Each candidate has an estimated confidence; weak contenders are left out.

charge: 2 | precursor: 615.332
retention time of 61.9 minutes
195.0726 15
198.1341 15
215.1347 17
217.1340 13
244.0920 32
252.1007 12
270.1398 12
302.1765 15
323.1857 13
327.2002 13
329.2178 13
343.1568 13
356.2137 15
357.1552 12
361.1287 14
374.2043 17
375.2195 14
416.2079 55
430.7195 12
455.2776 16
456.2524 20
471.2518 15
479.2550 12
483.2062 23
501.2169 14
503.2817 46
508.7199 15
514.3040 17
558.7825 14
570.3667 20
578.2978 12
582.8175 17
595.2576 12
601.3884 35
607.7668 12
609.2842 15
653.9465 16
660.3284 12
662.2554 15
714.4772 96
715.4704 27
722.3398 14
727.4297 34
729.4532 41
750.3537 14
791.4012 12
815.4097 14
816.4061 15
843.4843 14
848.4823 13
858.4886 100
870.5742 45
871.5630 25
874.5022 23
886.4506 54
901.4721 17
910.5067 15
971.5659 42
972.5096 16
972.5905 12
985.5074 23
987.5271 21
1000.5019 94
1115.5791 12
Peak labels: 858.4886 y7; 503.2817 y4; 971.5659 y8; 729.4532 y6; 483.2062 b4-18; 375.2195 y3; 501.2169 b4
Putative peptide: EEIELLQDLK (98%)
Chemical formula: C54H92N12O20 | Explained intensity: 19% | Bonds covered: 5 of 9 | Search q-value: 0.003 | Source protein: PHD finger protein 11 (PHF11, Q9UIL8) | Organism: Homo sapiens | Precursor neutral mass: 1228.649 Da | Residues the ladder does not order: D8-K10

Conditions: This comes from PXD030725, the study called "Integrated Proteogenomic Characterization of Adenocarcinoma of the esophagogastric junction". The biological material was derived from Homo sapiens. Experimental condition: material: esophagogastric junction tissue. Enzyme: trypsin. Instrument for these spectra: autoflex.